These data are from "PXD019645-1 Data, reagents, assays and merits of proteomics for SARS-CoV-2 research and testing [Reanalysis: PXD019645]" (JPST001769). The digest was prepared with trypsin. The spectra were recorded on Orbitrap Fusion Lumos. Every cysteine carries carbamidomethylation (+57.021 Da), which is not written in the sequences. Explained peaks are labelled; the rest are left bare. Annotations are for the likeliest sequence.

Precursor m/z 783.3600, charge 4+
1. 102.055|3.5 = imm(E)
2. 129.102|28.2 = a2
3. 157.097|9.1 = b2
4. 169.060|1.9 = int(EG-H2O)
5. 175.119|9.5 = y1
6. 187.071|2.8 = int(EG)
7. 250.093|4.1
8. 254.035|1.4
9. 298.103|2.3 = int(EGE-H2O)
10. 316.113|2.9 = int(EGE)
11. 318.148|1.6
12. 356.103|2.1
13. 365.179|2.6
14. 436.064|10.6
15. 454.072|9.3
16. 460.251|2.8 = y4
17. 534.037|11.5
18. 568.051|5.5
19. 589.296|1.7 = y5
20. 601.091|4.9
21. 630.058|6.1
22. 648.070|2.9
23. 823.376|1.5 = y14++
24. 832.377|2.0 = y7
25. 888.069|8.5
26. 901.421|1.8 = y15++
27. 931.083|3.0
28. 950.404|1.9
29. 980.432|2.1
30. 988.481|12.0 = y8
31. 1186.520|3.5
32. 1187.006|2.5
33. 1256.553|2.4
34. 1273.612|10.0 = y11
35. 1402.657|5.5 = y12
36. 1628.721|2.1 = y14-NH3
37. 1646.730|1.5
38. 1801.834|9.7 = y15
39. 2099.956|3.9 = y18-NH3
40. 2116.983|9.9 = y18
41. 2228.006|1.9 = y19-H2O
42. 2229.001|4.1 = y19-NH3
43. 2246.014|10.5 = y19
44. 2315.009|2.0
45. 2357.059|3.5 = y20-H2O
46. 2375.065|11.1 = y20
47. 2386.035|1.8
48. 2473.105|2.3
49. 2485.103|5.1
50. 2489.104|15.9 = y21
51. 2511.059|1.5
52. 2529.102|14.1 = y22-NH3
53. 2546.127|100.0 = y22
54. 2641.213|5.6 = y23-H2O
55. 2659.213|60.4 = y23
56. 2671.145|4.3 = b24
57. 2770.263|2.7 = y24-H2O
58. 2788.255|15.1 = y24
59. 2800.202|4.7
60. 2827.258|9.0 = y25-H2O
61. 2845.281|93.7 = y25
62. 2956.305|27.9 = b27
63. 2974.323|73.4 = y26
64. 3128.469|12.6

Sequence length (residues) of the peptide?
Number of residues: 28.

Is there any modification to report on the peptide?
No.

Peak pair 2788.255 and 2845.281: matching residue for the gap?
A residue mass of 57.021, that of glycine (G), matches the observed gap of 57.026.

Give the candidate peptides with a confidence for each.
1) GVEGELGNEESLDRNEEGLDRNEEGLDR (confidence 99%)

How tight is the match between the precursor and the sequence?
We calculate m/z 783.3593, so the error is +0.8 ppm.

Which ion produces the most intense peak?
Assignment for m/z 2546.127: y22, i.e. the last 22 residues (GNEESLDRNEEGLDRNEEGLDR), charge 1+.

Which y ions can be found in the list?
y1, y4, y5, y7, y8, y11, y12, y14, y15, y18, y19, y20, y21, y22, y23, y24, y25 and y26.